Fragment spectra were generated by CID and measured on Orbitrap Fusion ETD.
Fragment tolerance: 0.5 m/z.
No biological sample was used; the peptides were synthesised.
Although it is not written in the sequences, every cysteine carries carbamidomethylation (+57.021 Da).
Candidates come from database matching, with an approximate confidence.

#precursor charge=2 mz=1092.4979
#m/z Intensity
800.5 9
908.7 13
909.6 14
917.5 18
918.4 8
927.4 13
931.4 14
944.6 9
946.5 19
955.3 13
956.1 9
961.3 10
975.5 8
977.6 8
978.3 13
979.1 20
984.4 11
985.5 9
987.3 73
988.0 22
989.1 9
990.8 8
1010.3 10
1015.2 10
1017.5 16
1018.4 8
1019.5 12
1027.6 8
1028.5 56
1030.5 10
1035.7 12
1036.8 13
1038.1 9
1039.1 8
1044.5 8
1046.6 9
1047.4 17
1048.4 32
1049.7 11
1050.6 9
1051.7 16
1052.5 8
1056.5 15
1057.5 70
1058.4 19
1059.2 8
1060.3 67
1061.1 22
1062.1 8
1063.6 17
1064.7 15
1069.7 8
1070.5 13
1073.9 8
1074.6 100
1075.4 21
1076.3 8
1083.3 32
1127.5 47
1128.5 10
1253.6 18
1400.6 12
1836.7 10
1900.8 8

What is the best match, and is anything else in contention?
* LPHSEGYM(ox)PVPNFNSVDQH - 0.99

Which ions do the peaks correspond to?
987.3 y17(2+), 1057.5 y9, 1028.5 b9, 1127.5 b10, 1083.3 parent-H2O(2+), 1058.4 y9+i, 1253.6 y11, 931.4 b8, 1400.6 y12, 1836.7 y16, 1128.5 b10+i, 800.5 b14(2+), 1900.8 b17

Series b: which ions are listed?
b8, b9, b10, b14 and b17.